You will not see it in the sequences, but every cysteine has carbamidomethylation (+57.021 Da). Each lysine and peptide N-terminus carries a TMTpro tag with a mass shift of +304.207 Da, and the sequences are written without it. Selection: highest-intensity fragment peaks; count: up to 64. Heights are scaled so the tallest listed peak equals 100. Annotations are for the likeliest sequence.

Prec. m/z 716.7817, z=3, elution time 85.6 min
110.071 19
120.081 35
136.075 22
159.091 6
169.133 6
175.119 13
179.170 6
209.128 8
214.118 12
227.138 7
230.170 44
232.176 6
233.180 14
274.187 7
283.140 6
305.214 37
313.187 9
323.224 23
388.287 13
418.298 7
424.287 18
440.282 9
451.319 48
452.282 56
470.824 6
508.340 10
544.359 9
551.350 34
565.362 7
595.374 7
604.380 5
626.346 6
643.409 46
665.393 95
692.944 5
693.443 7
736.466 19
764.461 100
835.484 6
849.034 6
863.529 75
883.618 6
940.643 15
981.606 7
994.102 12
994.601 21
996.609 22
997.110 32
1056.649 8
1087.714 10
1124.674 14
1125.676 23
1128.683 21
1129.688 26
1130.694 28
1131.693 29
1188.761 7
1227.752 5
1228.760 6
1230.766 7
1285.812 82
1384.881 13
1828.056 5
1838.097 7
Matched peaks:
- 120.081: imm. F
- 214.118: internal-VN
- 305.214: tag ion
- 313.187: internal-VNV
- 424.287: a_1
- 451.319: y_1
- 452.282: b_1
- 470.824: y_3^2
- 544.359: y_4^2
- 551.350: b_2
- 643.409: y_6^2
- 665.393: b_3
- 692.944: y_7^2
- 693.443: y_7^2 isotope
- 736.466: a_4
- 764.461: b_4
- 849.034: y_10^2
- 863.529: b_5
- 883.618: y_2
- 940.643: y_3
- 1087.714: y_4
- 1188.761: y_5
- 1285.812: y_6
- 1384.881: y_7
Potential peptides:
- FVNVVPTFGKK [0.99]
PTMs: only the fixed ones; Formula: C84[13C]21H169N17[15N]6O23; Precursor mass error: -2.6 ppm; Backbone bonds with an ion: 10 of 10; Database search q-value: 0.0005; Protein: Ubiquitin-like FUBI-ribosomal protein eS30 fusion protein (FAU, P62861); Protein positions: 116-126; Protein's organism: Homo sapiens; Precursor neutral mass: 2147.323 Da

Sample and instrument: Species: Homo sapiens. Digested with trypsin. Measured on Orbitrap Exploris 480 (HCD).